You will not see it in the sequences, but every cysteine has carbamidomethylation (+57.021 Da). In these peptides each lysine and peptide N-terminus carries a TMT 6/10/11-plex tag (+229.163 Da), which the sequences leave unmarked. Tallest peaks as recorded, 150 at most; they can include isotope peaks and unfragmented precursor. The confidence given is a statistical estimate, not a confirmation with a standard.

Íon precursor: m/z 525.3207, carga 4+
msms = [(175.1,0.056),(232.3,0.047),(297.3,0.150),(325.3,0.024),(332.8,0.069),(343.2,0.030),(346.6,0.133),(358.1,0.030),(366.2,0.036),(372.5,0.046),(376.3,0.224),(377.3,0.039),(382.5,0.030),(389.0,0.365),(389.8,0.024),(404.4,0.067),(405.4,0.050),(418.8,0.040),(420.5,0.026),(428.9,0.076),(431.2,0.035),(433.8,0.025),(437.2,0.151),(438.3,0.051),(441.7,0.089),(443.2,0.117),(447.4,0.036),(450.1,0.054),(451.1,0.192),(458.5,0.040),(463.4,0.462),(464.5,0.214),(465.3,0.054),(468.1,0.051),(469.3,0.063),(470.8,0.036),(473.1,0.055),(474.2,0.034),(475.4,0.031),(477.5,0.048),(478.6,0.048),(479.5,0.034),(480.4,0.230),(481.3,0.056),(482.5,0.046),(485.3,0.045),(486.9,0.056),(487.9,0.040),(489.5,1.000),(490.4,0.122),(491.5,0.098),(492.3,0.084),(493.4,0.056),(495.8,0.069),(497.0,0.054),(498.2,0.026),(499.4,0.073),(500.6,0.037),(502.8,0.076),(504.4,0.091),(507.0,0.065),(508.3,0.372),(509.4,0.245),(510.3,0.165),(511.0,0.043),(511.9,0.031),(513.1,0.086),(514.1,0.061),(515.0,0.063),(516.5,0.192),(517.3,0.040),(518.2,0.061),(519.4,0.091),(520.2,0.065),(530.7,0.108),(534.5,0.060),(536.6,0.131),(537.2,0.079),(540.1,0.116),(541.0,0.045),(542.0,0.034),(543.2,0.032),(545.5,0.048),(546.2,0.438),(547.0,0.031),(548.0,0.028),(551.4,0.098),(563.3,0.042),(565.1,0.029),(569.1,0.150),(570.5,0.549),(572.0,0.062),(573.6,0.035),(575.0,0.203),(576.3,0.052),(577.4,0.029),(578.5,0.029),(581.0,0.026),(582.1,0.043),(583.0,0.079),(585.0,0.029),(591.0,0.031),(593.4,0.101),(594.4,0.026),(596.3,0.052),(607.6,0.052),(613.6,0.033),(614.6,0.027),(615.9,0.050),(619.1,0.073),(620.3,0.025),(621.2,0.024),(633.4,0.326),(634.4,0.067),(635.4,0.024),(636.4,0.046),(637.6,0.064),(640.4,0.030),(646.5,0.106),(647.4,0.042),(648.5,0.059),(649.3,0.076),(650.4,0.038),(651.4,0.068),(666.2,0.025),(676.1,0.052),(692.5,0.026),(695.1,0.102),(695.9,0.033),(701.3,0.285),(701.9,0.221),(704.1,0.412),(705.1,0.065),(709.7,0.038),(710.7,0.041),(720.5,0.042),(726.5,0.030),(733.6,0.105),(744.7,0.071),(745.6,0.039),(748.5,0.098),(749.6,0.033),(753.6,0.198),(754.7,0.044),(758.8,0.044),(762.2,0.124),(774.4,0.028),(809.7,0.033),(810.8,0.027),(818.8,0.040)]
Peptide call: IHLVDKWN(deam)GLSK (prob. 98%)
Modified residues: deamidation on N8
Chemical formula: C89[13C]12H163N20[15N]3O24
Theoretical neutral mass: 2097.2555 Da
Precursor mass error: -0.9 ppm
Share of listed intensity explained: 32%
From protein: Scavenger receptor class B member 1 (SCARB1, Q8WTV0)
Protein's organism: Homo sapiens
Measured neutral mass: 2097.254 Da
Order not shown by the fragments: I1-H2
Annotation:
- y(1), 376.3
- y(2), 463.4
- y(4), 633.4
- y(5), 748.5
- y(7)^2, 646.5
- y(8)^2, 704.1
- b(2), 480.4
- b(3), 593.4
- b(3)^2, 297.3
- b(4), 692.5
- b(6)^3, 389.0
- b(8)^2, 733.6
- b(8)^3, 489.5
- b(9)^2, 762.2
- b(10)^3, 546.2
- y(1) isotope, 377.3
- b(2) isotope, 481.3
- b(3) isotope, 594.4
- y(4) isotope, 634.4
- y(5) isotope, 749.6

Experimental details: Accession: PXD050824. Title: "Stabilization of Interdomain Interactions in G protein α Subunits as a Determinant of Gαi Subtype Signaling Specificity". Material from Homo sapiens was analysed. The enzyme used for digestion was trypsin. Tandem mass spectra were obtained on Orbitrap Fusion by means of CID fragmentation. Fragment masses are of low resolution, good to about 0.5 m/z.